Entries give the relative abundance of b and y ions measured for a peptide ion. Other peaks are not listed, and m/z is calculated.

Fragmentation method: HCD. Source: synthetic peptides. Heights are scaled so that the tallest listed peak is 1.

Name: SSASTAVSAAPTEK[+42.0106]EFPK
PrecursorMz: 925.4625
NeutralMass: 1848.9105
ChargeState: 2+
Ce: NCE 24
mz,height,assignment
1017.5251,1.000,y8
1246.6313,0.990,y11
1088.5623,0.630,y9
1345.6998,0.380,y12
1159.5994,0.350,y10
505.2253,0.150,b6
604.2937,0.150,b7
1416.7369,0.140,y13
833.4000,0.130,b10
244.1656,0.090,y2
691.3257,0.060,b8
762.3629,0.060,b9
391.2340,0.050,y3
690.3821,0.050,y5
333.1405,0.030,b4
520.2766,0.030,y4
1517.7845,0.030,y14
246.1084,0.020,b3
434.1881,0.020,b5
920.4724,0.020,y7
1606.7595,0.020,b16
819.4247,0.010,y6

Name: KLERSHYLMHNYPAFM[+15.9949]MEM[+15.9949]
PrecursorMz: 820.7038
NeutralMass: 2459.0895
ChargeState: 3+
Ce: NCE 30
mz,height,assignment
166.0532,1.000,y1
786.8906,1.000,b12^2
944.4698,0.896,b15^2
870.9355,0.750,b14^2
705.3589,0.667,b11^2
295.0958,0.417,y2
648.3375,0.250,b10^2
1083.5077,0.250,b17^2
1017.9875,0.188,b16^2
514.2878,0.146,b8^2
1158.6088,0.146,b9
426.1363,0.125,y3
835.4170,0.125,b13^2
1027.5684,0.125,b8
573.1717,0.104,y4
579.8080,0.104,b9^2
914.4843,0.104,b7
1148.0291,0.104,b18^2
888.3300,0.083,y7
1295.6677,0.042,b10

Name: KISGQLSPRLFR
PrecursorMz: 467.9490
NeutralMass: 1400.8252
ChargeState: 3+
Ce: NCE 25
mz,height,assignment
580.8304,1.000,y10^2
637.3724,0.571,y11^2
537.3143,0.071,y9^2
242.1863,0.036,b2

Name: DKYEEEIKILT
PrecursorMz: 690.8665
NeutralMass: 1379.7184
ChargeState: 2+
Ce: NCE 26
mz,height,assignment
631.3373,1.000,b10^2
574.7953,0.710,b9^2
907.4044,0.390,b7
233.1496,0.290,y2
244.1292,0.290,b2
1148.5834,0.250,b9
1035.4993,0.200,b8
1137.6038,0.200,y9
474.3286,0.170,y4
407.1925,0.160,b3
633.3530,0.130,y10^2
974.5405,0.130,y8
665.2777,0.110,b5
794.3203,0.110,b6
536.2351,0.100,b4
845.4979,0.100,y7
587.4127,0.080,y5
518.2533,0.060,b8^2
716.4553,0.060,y6
120.0655,0.050,y1
346.2336,0.030,y3
1261.6675,0.030,b10
569.3055,0.010,y9^2

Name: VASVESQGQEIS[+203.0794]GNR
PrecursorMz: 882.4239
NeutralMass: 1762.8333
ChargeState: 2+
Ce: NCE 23
mz,height,assignment
486.2558,1.000,b5
1128.5531,0.920,b11
1063.5015,0.890,y8
346.1833,0.810,y3
1278.5920,0.780,y10
636.2947,0.690,y4
701.3464,0.620,b7
1015.4691,0.520,b10
1407.6346,0.410,y11
357.2133,0.370,b4
258.1448,0.330,b3
878.4214,0.330,y6
175.1190,0.280,y1
749.3788,0.270,y5
886.4265,0.270,b9
1191.5601,0.250,y9
758.3679,0.210,b8
573.2878,0.190,b6
171.1128,0.170,b2
1006.4800,0.170,y7
289.1619,0.130,y2

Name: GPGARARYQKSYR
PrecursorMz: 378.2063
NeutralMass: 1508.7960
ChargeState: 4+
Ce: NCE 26
mz,height,assignment
452.5812,1.000,y11^3
484.9321,0.190,y12^3
425.2143,0.040,y3
479.2543,0.040,b9^2
155.0815,0.020,b2
338.1823,0.020,y2
433.5741,0.020,y10^3
543.3018,0.020,b10^2

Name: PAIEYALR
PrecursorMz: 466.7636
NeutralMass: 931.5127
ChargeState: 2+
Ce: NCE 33
mz,height,assignment
764.4301,1.000,y6
169.0972,0.950,b2
835.4672,0.900,y7
651.3461,0.730,y5
522.3035,0.460,y4
175.1190,0.190,y1
282.1812,0.120,b3
359.2401,0.090,y3
411.2238,0.060,b4
288.2030,0.030,y2
645.3243,0.010,b6

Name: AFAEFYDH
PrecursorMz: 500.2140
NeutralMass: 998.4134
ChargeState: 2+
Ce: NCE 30
mz,height,assignment
781.3151,1.000,y6
219.1128,0.780,b2
156.0768,0.510,y1
271.1037,0.490,y2
581.2354,0.480,y4
710.2780,0.350,y5
434.1670,0.290,y3
290.1499,0.150,b3
928.3835,0.050,y7
464.6954,0.030,y7^2
419.1925,0.020,b4